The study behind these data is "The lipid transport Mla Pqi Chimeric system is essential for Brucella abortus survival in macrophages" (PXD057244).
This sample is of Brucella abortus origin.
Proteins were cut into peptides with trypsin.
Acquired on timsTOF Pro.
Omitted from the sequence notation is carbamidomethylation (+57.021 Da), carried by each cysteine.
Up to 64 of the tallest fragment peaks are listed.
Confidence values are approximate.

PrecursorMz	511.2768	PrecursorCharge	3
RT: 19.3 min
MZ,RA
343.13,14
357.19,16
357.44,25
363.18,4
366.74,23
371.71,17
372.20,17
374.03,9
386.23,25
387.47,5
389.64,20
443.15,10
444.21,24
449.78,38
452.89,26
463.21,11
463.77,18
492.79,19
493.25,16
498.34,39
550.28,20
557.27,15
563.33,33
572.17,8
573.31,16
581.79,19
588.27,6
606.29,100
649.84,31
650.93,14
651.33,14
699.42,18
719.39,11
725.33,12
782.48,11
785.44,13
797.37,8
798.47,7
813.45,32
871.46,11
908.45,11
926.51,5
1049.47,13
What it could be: {"AGLKKEDAIGWESK": "high"}
Chemical formula: C68H110N18O22
Calculated monoisotopic mass: 1530.8042 Da
Bonds covered: 7 of 13
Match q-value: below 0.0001
Source protein: Lipoprotein (BruAb2_0273, Q579H7)
Residues: 215-228
Organism: Brucella abortus
Residues the ladder does not order: A1-K4, E6-D7, G10-W11, S13-K14
Peaks accounted for: y3 = 363.18, y5 = 606.29, y10^2 = 581.79, b5 = 498.34, b7^2 = 371.71, b8 = 813.45, b9^2 = 463.77, b12^2 = 649.84, y5-18 = 588.27, y8-18^2 = 444.21, internal-IGW = 357.19